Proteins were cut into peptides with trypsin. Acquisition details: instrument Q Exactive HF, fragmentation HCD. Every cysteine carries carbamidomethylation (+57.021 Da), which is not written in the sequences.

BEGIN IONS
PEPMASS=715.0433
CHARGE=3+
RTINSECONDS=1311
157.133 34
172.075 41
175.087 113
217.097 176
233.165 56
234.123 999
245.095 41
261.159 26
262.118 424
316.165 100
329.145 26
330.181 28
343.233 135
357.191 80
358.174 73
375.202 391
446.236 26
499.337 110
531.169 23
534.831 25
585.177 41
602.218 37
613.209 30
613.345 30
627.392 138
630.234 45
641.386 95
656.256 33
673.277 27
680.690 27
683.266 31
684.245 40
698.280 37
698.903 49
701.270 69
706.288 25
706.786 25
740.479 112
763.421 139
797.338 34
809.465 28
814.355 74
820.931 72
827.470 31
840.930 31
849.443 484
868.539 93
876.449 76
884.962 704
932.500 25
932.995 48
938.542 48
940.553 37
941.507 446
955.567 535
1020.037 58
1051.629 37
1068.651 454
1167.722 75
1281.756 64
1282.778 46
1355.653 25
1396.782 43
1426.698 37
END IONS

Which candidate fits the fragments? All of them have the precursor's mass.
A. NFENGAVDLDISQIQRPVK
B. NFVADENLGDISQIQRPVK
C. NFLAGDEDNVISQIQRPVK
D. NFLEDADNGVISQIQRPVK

C fits best. Matched fragment ions of the b and y series: 10 for A, 10 for B, 21 for C and 13 for D.

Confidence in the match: 99%
Peak annotations:
mz,ion
343.233,y3
499.337,y4
627.392,y5
740.479,y6
868.539,y7
955.567,y8
1068.651,y9
534.831,y9++
1167.722,y10
1281.756,y11
641.386,y11++
1396.782,y12
698.903,y12++
763.421,y13++
820.931,y14++
849.443,y15++
884.962,y16++
941.507,y17++
262.118,b2
375.202,b3
446.236,b4
938.542,y8-NH3
1051.629,y9-NH3
840.930,y15-NH3++
876.449,y16-NH3++
932.500,y17-H2O++
932.995,y17-NH3++
245.095,b2-NH3
357.191,b3-H2O
358.174,b3-NH3
234.123,a2
233.165,internal FL-CO
261.159,internal FL
329.145,internal DNV